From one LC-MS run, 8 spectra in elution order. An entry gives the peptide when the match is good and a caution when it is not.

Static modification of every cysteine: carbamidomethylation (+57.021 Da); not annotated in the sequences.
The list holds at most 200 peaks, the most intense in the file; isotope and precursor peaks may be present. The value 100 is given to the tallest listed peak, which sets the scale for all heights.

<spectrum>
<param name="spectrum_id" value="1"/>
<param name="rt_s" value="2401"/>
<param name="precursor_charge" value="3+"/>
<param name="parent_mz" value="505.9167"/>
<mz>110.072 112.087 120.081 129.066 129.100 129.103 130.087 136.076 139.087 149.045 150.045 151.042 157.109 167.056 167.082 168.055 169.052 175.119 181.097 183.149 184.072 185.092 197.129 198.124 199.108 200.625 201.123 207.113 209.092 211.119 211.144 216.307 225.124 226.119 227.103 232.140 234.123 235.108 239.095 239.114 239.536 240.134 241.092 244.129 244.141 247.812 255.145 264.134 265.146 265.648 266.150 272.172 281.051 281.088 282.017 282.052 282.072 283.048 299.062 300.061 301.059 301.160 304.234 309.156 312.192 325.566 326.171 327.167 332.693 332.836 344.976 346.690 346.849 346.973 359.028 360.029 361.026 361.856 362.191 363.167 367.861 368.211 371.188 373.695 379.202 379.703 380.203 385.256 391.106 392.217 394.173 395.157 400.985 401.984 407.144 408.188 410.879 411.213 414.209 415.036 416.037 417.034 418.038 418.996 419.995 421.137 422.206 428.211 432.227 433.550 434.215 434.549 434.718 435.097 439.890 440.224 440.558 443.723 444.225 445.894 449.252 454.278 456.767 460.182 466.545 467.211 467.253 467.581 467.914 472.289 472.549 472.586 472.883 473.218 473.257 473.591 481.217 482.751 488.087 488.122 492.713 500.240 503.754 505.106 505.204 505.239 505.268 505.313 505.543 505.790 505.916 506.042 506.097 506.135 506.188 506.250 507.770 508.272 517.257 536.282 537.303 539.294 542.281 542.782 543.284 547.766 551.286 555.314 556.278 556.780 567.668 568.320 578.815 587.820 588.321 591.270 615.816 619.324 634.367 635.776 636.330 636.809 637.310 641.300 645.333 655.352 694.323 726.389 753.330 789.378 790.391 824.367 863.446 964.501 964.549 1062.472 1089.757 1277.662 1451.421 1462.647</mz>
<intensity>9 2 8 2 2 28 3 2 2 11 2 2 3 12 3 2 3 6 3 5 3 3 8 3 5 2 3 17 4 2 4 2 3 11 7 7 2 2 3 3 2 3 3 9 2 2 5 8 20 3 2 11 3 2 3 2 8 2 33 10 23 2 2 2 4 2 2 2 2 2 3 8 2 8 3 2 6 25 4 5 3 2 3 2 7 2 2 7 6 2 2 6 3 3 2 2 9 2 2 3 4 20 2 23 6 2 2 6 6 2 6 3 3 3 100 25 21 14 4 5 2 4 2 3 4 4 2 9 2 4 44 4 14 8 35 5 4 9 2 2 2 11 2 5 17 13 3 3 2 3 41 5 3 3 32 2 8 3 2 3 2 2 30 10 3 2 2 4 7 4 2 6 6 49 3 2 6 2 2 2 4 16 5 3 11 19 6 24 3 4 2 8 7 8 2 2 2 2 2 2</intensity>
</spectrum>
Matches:
1. KDPLTHAS[+79.9663]NSLPR: highly likely
2. KDPLTHASNS[+79.9663]LPR: less likely
Matched intensity: 28%; Bond coverage: 10 of 12; Source protein: Spastin (Spast, Q9QYY8); Residues: 234-246
Marked peaks (top candidate):
mz,ion
110.07,immonium H
112.09,immonium R-NH3
157.11,y_1-H2O
175.12,y_1
226.12,b_2-H2O
227.10,b_2-NH3
244.13,b_2
255.15,y_2-NH3
272.17,y_2
312.19,internal-PLT
326.17,internal-DPL
346.69,b_6^2
373.70,b_7-NH3^2
385.26,y_3
432.23,y_8-H3PO4^2
449.25,internal-PLTH
454.28,y_4-H2O
472.29,y_4
473.26,parent-H3PO4^3
473.59,parent-H3PO4^3 isotope
481.22,y_8^2
482.75,y_9-H3PO4^2
500.24,parent-NH3^3
505.92,parent^3
517.26,b_10-H3PO4^2
537.30,b_5-H2O
539.29,y_10-H3PO4^2
555.31,b_5
568.32,y_5-H2O
587.82,y_11-H3PO4^2
588.32,y_11-H3PO4^2 isotope
636.81,y_11^2
637.31,y_11^2 isotope
645.33,y_12-H3PO4^2
655.35,y_6-H3PO4
694.32,y_12^2
726.39,y_7-H3PO4
753.33,y_6
824.37,y_7
863.45,y_8-H3PO4
964.50,y_9-H3PO4
1062.47,y_9

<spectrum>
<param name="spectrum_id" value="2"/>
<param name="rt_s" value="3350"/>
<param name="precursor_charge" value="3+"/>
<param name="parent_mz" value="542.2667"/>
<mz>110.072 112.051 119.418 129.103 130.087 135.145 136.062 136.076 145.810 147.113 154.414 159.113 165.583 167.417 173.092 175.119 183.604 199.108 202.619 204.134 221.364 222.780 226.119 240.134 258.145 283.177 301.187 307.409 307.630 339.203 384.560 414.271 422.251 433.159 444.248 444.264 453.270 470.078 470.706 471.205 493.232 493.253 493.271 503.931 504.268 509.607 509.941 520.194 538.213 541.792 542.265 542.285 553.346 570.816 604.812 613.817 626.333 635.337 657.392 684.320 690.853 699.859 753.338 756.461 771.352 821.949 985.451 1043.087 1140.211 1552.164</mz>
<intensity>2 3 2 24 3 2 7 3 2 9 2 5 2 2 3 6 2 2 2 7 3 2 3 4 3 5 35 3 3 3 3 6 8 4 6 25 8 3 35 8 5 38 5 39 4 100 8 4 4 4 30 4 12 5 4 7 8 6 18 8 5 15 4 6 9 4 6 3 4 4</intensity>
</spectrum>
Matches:
1. KEELS[+79.9663]DSVDKLPGK: highly likely
Matched intensity: 52%; Bond coverage: 8 of 13; Source protein: Transcriptional regulator ATRX (Atrx, Q61687); Residues: 1037-1050
Marked peaks:
mz,ion
129.10,y_1-H2O
130.09,y_1-NH3
147.11,y_1
204.13,y_2
240.13,b_2-H2O
258.15,b_2
283.18,y_3-H2O
301.19,y_3
414.27,y_4
422.25,y_8^2
493.23,b_9-H3PO4^2
509.61,parent-H3PO4^3
509.94,parent-H3PO4^3 isotope
542.27,parent^3
570.82,y_11-H3PO4^2
613.82,b_11-H3PO4^2
635.34,y_12-H3PO4^2
657.39,y_6
684.32,y_12^2
690.85,b_13-H3PO4^2
699.86,y_13-H3PO4^2
756.46,y_7
771.35,b_7-H3PO4
985.45,b_9-H3PO4

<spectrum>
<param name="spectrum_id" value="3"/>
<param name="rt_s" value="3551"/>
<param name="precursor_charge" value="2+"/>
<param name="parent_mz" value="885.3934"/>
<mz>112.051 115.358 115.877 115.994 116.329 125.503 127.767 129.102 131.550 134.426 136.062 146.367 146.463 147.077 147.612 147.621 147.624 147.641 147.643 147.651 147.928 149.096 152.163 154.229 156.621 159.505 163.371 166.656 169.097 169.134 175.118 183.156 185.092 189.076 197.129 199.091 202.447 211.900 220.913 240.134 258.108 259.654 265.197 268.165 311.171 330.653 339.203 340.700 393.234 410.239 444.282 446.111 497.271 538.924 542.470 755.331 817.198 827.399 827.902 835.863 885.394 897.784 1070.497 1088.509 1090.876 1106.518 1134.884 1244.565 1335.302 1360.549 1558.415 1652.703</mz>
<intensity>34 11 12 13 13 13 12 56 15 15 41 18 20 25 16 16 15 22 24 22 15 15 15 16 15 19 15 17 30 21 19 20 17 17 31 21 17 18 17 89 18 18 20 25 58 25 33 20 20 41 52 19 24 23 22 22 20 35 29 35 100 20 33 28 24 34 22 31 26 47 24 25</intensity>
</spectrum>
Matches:
1. VPAAASS[+79.9663]PSCSGSSPSLK: more likely than not
2. VPAAASSPSCSGSS[+79.9663]PSLK: less likely
Source protein: Glutamine and serine-rich protein 1 (Qser1, A0A338P6K9); Residues: 35-52
Marked peaks (top candidate):
mz,ion
129.10,y_1-H2O
169.13,a_2
197.13,b_2
240.13,internal-PAA
268.17,b_3
311.17,internal-PAAA
339.20,b_4
410.24,b_5
444.28,y_4
497.27,b_6
835.86,y_17^2
885.39,parent^2
1088.51,y_11-H2O
1106.52,y_11
1360.55,y_13
1652.70,y_17-H2O

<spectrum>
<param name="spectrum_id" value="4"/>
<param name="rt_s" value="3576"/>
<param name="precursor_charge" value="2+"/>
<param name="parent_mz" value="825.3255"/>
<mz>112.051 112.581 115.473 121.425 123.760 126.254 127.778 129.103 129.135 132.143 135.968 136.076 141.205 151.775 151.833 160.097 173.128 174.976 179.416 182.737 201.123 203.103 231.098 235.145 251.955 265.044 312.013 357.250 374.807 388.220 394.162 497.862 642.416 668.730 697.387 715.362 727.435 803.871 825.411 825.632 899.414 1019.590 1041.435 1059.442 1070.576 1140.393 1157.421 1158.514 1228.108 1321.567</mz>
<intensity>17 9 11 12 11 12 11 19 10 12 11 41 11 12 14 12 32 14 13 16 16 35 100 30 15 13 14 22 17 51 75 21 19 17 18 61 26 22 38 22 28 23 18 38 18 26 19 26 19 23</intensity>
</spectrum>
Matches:
1. TEYVCDS[+79.9663]PTEGPSK: highly likely
Matched intensity: 46%; Bond coverage: 5 of 13; Source protein: Vezatin (Vezt, Q3ZK22); Residues: 661-674
Marked peaks:
mz,ion
129.10,y_1-H2O
136.08,immonium Y
203.10,a_2
231.10,b_2
388.22,y_4
394.16,b_3
715.36,y_7
899.41,y_9-H3PO4
1059.44,y_10-H3PO4
1140.39,y_10-NH3
1157.42,y_10
1158.51,y_11-H3PO4
1321.57,y_12-H3PO4

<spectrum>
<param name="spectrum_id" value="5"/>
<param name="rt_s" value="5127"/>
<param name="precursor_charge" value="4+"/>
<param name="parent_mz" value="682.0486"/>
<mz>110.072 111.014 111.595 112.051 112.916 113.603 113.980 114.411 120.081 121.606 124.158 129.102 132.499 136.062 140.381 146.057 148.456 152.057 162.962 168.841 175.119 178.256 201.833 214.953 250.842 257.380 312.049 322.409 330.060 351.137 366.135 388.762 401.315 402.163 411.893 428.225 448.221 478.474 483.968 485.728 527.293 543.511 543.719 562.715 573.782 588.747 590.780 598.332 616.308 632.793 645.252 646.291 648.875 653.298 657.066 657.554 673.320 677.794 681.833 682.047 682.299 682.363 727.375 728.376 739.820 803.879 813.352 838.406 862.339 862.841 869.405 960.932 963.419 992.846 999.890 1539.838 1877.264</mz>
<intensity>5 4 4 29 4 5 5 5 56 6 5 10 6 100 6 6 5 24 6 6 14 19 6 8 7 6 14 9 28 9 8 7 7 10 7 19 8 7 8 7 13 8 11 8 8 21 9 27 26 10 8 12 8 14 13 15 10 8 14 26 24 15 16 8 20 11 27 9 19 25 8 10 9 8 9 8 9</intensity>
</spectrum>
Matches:
1. RINS[+79.9663]SGKES[+79.9663]PGSSEFFQEAVSHGK: less likely
2. RINSS[+79.9663]GKES[+79.9663]PGSSEFFQEAVSHGK: less likely
3. RINS[+79.9663]S[+79.9663]GKESPGSSEFFQEAVSHGK: less likely
Marked peaks (top candidate):
mz,ion
110.07,immonium H
120.08,immonium F
129.10,y_1-H2O
428.23,y_4
527.29,y_5
598.33,y_6
657.55,parent-H3PO4^4
677.79,parent-NH3^4
682.05,parent^4
682.30,parent^4 isotope
727.38,y_7
728.38,y_7 isotope
739.82,b_14-H3PO4^2
803.88,y_15^2
813.35,b_15-H3PO4^2
838.41,y_8-NH3
862.34,b_15^2
862.84,b_15^2 isotope

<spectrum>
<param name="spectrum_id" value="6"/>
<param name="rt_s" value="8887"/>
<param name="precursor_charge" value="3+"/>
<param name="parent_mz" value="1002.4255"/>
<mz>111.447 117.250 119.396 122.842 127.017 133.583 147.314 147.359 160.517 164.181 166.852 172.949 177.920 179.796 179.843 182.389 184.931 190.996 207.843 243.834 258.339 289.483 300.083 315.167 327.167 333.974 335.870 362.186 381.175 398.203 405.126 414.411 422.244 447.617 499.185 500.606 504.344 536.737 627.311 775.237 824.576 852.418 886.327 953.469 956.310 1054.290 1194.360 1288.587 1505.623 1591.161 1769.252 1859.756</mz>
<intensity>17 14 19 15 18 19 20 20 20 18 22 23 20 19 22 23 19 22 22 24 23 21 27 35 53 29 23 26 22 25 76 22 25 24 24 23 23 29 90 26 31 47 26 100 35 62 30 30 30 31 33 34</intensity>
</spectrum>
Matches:
1. KADNPTPQTPGTSSLSQLGAYGDSEDS[+79.9663]DS: about even
2. KADNPTPQTPGTSSLSQLGAYGDS[+79.9663]EDSDS: less likely
Marked peaks (top candidate):
mz,ion
315.17,b_3
327.17,internal-TPQ
405.13,y_4-H3PO4
627.31,b_6
852.42,b_8
953.47,b_9
956.31,y_9-H3PO4
1054.29,y_9

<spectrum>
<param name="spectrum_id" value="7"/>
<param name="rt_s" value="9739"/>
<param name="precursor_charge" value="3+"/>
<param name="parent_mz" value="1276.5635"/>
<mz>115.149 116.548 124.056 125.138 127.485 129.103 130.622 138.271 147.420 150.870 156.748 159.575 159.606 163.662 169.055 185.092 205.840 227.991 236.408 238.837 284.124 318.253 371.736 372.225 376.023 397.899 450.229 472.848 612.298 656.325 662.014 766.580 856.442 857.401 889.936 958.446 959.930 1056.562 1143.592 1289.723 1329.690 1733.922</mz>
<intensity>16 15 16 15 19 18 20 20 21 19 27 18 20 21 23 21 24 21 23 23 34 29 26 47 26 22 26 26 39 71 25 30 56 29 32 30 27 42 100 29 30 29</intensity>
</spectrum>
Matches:
1. SPVQEASSATDTDTNS[+79.9663]QEDPADTASVSSLSLSTGYTK: less likely
2. SPVQEASSATDTDTNSQEDPADT[+79.9663]ASVSSLSLSTGYTK: less likely
3. SPVQEASSATDT[+79.9663]DTNSQEDPADTASVSSLSLSTGYTK: less likely
4. SPVQEASSATDTDT[+79.9663]NSQEDPADTASVSSLSLSTGYTK: less likely
Source protein: Protein FAM91A1 (Fam91a1, Q3UVG3); Residues: 340-376
Marked peaks (top candidate):
mz,ion
129.10,y_1-H2O
185.09,b_2
284.12,internal-DPA
612.30,b_6
656.33,y_6
856.44,y_8
857.40,b_9
958.45,b_10
1056.56,y_10
1143.59,y_11
1329.69,y_13

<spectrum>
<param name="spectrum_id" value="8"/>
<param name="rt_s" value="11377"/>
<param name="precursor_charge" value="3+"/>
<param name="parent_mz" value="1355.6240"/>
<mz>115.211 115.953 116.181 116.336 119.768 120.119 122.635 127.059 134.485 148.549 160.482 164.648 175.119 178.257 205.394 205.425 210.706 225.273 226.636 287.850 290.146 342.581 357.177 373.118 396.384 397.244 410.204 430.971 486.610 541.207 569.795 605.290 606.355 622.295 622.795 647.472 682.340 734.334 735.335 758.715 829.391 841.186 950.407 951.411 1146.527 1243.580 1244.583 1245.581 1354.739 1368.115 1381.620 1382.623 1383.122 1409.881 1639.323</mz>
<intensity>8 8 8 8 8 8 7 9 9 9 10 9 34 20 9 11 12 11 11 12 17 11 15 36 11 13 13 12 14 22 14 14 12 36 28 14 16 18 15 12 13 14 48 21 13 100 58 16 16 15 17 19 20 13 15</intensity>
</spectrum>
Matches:
1. LLSTITEPTSAAPAPCDPSLVEETSSS[+79.9663]PPVSEESEVDR: less likely
2. LLSTITEPTSAAPAPCDPSLVEETS[+79.9663]SSPPVSEESEVDR: less likely
3. LLS[+79.9663]TITEPTSAAPAPCDPSLVEETSSSPPVSEESEVDR: less likely
4. LLSTIT[+79.9663]EPTSAAPAPCDPSLVEETSSSPPVSEESEVDR: less likely
Marked peaks (top candidate):
mz,ion
175.12,y_1
290.15,y_2
357.18,internal-PTSA
373.12,internal-PCD
397.24,b_4-H2O
541.21,internal-PAPCD
605.29,y_5
622.30,y_11^2
622.80,y_11^2 isotope
734.33,y_6
735.34,y_6 isotope
950.41,y_8
951.41,y_8 isotope
1146.53,y_10
1243.58,y_11
1244.58,y_11 isotope
1245.58,y_11 2nd isotope

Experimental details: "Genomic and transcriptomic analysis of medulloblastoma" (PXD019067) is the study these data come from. Species sampled: Mus musculus. Sample conditions: material: cerebellar neural progenitor cells (primary culture); extract: phosphopeptides. Cleavage enzyme: trypsin. Instrument used: LTQ Orbitrap Elite.